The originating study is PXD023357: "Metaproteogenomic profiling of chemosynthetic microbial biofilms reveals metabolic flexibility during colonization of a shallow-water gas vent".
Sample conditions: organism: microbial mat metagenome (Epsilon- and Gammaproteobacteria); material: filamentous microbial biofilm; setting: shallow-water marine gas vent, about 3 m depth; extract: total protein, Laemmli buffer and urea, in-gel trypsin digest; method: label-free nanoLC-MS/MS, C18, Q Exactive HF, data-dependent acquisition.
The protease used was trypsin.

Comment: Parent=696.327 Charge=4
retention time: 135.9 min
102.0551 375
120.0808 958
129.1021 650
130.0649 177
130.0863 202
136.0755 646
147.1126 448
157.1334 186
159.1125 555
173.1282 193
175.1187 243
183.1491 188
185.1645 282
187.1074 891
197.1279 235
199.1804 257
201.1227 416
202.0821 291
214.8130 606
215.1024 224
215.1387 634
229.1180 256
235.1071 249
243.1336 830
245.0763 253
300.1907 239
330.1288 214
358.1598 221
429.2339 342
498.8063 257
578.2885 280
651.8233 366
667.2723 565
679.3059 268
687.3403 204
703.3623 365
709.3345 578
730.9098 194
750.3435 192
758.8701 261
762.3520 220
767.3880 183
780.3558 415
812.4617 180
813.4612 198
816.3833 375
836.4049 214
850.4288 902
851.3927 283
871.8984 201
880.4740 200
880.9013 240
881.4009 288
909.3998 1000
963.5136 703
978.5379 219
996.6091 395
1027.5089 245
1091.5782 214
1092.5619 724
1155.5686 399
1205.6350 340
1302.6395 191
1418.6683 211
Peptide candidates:
1) M(ox)KFEDIEIEDVDFGAM(ox)LEESFKK 99%
Formula: C123H188N26O43S2 | Bond coverage: 13 of 22 | Neutral mass: 2781.279 Da | Residues whose order the peaks leave open: M1-D5, G14-A15, E18-K22
Fragment annotation: 147.1126: y1 +K; 767.3880: y6; 880.4740: y7 +L; 1027.5089: y8 +M(ox); 1155.5686: y10 +GA; 578.2885: y10++; 1302.6395: y11 +F; 651.8233: y11++; 709.3345: y12++ +D; 758.8701: y13++ +V; 816.3833: y14++ +D; 880.9013: y15++ +E; 667.2723: b5; 780.3558: b6 +I; 909.3998: b7 +E; 129.1021: y1-H2O; 130.0863: y1-NH3; 963.5136: y8-CH4SO; 871.8984: y15-H2O++; 762.3520: b6-H2O; 881.4009: a7; 330.1288: internal-DVD; 358.1598: internal-EDI; 102.0551: imm(E); 120.0808: imm(F)